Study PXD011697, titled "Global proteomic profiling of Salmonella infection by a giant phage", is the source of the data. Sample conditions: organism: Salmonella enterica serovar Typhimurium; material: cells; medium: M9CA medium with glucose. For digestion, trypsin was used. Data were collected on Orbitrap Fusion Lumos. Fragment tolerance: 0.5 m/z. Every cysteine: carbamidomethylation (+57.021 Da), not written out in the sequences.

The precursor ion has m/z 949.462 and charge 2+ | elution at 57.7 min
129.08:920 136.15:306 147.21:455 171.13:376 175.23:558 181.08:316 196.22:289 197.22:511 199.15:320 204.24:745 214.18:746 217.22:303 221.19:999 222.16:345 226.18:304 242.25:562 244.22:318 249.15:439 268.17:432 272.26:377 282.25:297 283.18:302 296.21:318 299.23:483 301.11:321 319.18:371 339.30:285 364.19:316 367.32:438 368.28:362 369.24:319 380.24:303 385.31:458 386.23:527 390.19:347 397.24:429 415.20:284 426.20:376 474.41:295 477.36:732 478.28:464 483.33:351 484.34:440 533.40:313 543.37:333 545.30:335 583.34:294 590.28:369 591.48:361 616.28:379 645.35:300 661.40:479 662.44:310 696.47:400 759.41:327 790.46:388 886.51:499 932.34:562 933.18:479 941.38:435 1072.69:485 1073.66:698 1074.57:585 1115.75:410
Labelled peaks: immonium Y at 136.15, y1 at 147.21, y2 at 204.24, a2 at 221.19, b2 at 249.15, y3 at 319.18, b3 at 364.19, y4 at 390.19, y5 at 477.36, y6 at 590.28, b6-H2O at 645.35, y7 at 661.40, y11 at 1072.69
Candidate: TFDTPTYPNSLALSADGK
Probability: 99%
Modified residues: none; Elemental formula: C84H128N20O30; Monoisotopic mass: 1896.9105 Da; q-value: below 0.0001; Neutral mass: 1896.909 Da; Residues whose order the peaks leave open: T1-F2, T4-Y7, P8-L11